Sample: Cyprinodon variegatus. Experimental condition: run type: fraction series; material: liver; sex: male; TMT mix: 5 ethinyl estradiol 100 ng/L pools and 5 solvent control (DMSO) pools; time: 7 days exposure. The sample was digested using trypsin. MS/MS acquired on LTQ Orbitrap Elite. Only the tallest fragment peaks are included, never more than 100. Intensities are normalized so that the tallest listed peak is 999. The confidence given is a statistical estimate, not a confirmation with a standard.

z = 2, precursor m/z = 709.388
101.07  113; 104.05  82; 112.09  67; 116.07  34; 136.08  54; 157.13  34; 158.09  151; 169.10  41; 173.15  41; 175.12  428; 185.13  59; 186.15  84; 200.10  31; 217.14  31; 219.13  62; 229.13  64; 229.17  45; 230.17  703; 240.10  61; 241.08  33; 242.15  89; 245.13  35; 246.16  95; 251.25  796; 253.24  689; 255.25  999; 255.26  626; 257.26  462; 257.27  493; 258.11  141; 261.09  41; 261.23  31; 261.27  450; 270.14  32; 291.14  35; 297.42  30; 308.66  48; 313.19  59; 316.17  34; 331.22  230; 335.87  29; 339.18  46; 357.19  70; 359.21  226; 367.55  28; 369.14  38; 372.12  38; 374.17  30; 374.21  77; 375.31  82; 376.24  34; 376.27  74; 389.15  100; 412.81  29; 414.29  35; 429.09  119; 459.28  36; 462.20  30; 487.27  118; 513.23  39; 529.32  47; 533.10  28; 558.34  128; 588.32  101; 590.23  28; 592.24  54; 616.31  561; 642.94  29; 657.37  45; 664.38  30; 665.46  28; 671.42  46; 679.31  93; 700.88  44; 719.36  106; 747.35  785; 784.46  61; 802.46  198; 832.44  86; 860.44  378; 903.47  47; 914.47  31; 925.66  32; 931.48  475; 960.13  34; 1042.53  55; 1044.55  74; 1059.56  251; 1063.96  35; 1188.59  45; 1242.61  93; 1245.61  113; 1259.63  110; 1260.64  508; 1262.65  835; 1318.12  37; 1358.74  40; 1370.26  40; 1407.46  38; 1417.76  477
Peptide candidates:
1. (+229.16)-EQEMIALQAR, 99%
PTMs: a TMT 6/10/11-plex tag on the N-terminus; Molecular formula: C57[13C]4H105N16[15N]O19S; Theoretical neutral mass: 1416.7598 Da; Backbone bonds with an ion: 9 of 9
Interpreted peaks: 101.07: imm(Q), 104.05: imm(M), 112.09: imm(R-NH3), 158.09: y_1-NH3, 175.12: y_1, 229.13: y_2-NH3, 230.17: intact tag, 246.16: y_2, 313.19: int. ALQ, 316.17: int. MIA, 331.22: a_1, 357.19: y_3-NH3, 359.21: b_1, 374.17: int. EMI, 374.21: y_3, 389.15: int. QEM, 459.28: a_2, 487.27: b_2, 558.34: y_5, 588.32: a_3, 616.31: b_3, 671.42: y_6, 700.88: precursor-NH3 2+, 719.36: a_4, 747.35: b_4, 802.46: y_7, 832.44: a_5, 860.44: b_5, 914.47: y_8-NH3, 931.48: b_6, 1042.53: y_9-NH3, 1044.55: b_7, 1059.56: y_9, 1417.76: precursor